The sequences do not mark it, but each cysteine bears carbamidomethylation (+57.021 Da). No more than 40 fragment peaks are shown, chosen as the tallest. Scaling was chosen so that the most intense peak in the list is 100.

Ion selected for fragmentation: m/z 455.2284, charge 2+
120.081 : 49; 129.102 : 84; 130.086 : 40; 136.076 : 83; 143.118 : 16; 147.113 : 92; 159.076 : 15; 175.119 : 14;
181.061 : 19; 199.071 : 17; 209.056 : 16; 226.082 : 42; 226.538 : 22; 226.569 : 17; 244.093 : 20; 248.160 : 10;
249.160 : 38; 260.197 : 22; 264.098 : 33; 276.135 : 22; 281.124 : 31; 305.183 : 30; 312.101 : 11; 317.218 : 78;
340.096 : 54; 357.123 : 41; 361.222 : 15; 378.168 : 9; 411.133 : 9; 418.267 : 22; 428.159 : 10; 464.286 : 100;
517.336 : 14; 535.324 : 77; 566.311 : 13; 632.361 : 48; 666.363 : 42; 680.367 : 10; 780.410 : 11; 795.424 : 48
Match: ENMAFGLK
Estimated confidence: high
Other candidates: -
Molecular formula: C40H64N10O12S
Error: -0.4 ppm
Share of listed intensity explained: 54%
Cleavages seen: 7 of 7
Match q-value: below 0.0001
Cleavage: one end was not made by the enzyme
Order taken from the database: none
Peak assignments:
120.081 → imm. F
129.102 → y1-18
130.086 → y1-17
147.113 → y1
226.082 → b2-18
244.093 → b2
260.197 → y2
276.135 → int. AFG
317.218 → y3
357.123 → b3-18
428.159 → b4-18
464.286 → y4
535.324 → y5
666.363 → y6
780.410 → y7

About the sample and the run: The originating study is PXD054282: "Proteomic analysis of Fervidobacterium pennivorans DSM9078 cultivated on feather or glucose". Taxonomy: Fervidobacterium pennivorans DSM 9078. Experimental condition: strain: DSM 9078; genome: CP003260. Peptides were produced with trypsin as the protease. Acquisition was done on Orbitrap Exploris 480.